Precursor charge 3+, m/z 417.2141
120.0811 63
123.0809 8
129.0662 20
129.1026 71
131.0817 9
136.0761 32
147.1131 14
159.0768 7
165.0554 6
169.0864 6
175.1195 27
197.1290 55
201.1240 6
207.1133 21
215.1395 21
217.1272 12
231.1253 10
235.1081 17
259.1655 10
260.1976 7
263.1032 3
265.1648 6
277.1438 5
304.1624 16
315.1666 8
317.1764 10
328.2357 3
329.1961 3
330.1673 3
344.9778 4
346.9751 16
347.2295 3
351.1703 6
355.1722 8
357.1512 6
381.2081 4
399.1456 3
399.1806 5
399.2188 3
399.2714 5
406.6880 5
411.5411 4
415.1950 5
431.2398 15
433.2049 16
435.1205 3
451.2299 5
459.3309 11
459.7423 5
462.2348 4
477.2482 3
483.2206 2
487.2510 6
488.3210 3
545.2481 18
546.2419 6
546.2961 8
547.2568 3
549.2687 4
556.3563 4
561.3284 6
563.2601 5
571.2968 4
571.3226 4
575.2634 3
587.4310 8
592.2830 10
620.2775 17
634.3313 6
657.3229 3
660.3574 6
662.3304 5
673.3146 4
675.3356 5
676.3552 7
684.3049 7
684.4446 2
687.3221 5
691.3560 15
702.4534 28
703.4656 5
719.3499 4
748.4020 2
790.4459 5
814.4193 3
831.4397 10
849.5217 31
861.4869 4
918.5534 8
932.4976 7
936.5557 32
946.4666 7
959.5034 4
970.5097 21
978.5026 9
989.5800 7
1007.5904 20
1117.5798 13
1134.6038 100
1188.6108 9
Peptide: DFRRELEER (confident, 99%)
PTMs: none | Formula: C52H84N18O18 | Calculated monoisotopic mass: 1248.6211 Da | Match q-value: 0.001 | Protein match: Spliceosome-associated protein CWC15 homolog (CWC15, Q9P013) | Protein positions: 58-66 | Precursor neutral mass: 1248.620 Da
Peak assignments: 120.0811 imm. F | 175.1195 y1 | 235.1081 a2 | 263.1032 b2 | 304.1624 y2 | 411.5411 precursor-NH3+++ | 415.1950 y3-H2O | 433.2049 y3 | 657.3229 y5-H2O | 675.3356 y5 | 687.3221 b5-NH3 | 831.4397 y6 | 970.5097 y7-NH3 | 1117.5798 y8-NH3 | 1134.6038 y8

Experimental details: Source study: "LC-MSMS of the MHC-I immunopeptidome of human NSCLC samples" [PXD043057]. Sample: Homo sapiens. The sample: material: lung tumor tissue; clinical group: non-small cell lung carcinoma; extract: MHC class I immunoprecipitation (W6/32), eluted peptides. No enzymatic digestion preceded the measurement of these peptides. Analysis was carried out on orbitrap.